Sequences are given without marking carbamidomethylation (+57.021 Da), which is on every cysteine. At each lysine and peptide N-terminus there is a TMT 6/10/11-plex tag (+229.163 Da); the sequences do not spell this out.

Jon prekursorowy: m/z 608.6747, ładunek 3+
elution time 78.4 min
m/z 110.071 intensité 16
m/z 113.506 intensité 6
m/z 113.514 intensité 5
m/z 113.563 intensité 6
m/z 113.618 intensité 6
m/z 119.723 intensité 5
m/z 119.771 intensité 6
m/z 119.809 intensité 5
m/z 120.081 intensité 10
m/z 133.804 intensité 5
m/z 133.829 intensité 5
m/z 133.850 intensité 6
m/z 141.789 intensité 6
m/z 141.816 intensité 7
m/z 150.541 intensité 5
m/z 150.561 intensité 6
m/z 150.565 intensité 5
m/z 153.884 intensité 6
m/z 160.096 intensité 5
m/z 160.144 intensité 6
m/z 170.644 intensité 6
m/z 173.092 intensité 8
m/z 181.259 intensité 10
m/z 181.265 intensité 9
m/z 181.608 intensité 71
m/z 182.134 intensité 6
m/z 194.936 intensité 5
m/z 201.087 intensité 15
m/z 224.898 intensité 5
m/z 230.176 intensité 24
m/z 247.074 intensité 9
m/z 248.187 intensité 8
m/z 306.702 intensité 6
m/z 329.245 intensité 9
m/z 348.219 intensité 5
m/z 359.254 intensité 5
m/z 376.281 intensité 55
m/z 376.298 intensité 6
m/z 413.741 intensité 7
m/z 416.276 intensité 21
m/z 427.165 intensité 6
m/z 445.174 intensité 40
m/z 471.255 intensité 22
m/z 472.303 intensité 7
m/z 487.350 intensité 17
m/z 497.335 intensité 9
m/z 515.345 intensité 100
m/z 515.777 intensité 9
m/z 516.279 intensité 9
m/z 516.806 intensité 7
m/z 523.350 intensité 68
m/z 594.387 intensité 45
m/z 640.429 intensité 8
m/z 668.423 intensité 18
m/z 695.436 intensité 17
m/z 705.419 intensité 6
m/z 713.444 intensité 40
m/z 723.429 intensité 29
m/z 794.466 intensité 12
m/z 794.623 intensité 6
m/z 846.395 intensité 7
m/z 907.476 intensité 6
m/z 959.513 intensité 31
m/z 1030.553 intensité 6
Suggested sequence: VSVPTMDAAEAFK (high)
Formula: C76[13C]8H136N16[15N]2O24S
Theoretical neutral mass: 1822.9905 Da
Error: +6.5 ppm
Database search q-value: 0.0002
Precursor neutral mass: 1823.002 Da
Residues whose order the peaks leave open: P4-T5, M6-D7
Annotation:
m/z 110.071 intensité 16 = n/a
m/z 113.506 intensité 6 = n/a
m/z 113.514 intensité 5 = n/a
m/z 113.563 intensité 6 = n/a
m/z 113.618 intensité 6 = n/a
m/z 119.723 intensité 5 = n/a
m/z 119.771 intensité 6 = n/a
m/z 119.809 intensité 5 = n/a
m/z 120.081 intensité 10 = imm(F)
m/z 133.804 intensité 5 = n/a
m/z 133.829 intensité 5 = n/a
m/z 133.850 intensité 6 = n/a
m/z 141.789 intensité 6 = n/a
m/z 141.816 intensité 7 = n/a
m/z 150.541 intensité 5 = n/a
m/z 150.561 intensité 6 = n/a
m/z 150.565 intensité 5 = n/a
m/z 153.884 intensité 6 = n/a
m/z 160.096 intensité 5 = n/a
m/z 160.144 intensité 6 = n/a
m/z 170.644 intensité 6 = n/a
m/z 173.092 intensité 8 = n/a
m/z 181.259 intensité 10 = n/a
m/z 181.265 intensité 9 = n/a
m/z 181.608 intensité 71 = n/a
m/z 182.134 intensité 6 = n/a
m/z 194.936 intensité 5 = n/a
m/z 201.087 intensité 15 = n/a
m/z 224.898 intensité 5 = n/a
m/z 230.176 intensité 24 = n/a
m/z 247.074 intensité 9 = n/a
m/z 248.187 intensité 8 = n/a
m/z 306.702 intensité 6 = n/a
m/z 329.245 intensité 9 = b(1)
m/z 348.219 intensité 5 = n/a
m/z 359.254 intensité 5 = y(1)-NH3
m/z 376.281 intensité 55 = y(1)
m/z 376.298 intensité 6 = n/a
m/z 413.741 intensité 7 = n/a
m/z 416.276 intensité 21 = b(2)
m/z 427.165 intensité 6 = n/a
m/z 445.174 intensité 40 = n/a
m/z 471.255 intensité 22 = n/a
m/z 472.303 intensité 7 = n/a
m/z 487.350 intensité 17 = a(3)
m/z 497.335 intensité 9 = b(3)-H2O
m/z 515.345 intensité 100 = b(3)
m/z 515.777 intensité 9 = n/a
m/z 516.279 intensité 9 = n/a
m/z 516.806 intensité 7 = n/a
m/z 523.350 intensité 68 = y(2)
m/z 594.387 intensité 45 = y(3)
m/z 640.429 intensité 8 = n/a
m/z 668.423 intensité 18 = n/a
m/z 695.436 intensité 17 = b(5)-H2O
m/z 705.419 intensité 6 = y(4)-H2O
m/z 713.444 intensité 40 = b(5)
m/z 723.429 intensité 29 = y(4)
m/z 794.466 intensité 12 = y(5)
m/z 794.623 intensité 6 = n/a
m/z 846.395 intensité 7 = n/a
m/z 907.476 intensité 6 = n/a
m/z 959.513 intensité 31 = b(7)
m/z 1030.553 intensité 6 = b(8)

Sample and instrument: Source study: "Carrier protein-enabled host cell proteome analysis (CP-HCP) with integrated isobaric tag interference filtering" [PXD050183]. The sample under study is from Escherichia coli. The sample: strain: DH5-alpha; material: cell lysate digest; medium: LB broth. Digest: trypsin. Spectra were acquired by HCD fragmentation; the instrument was Orbitrap Fusion.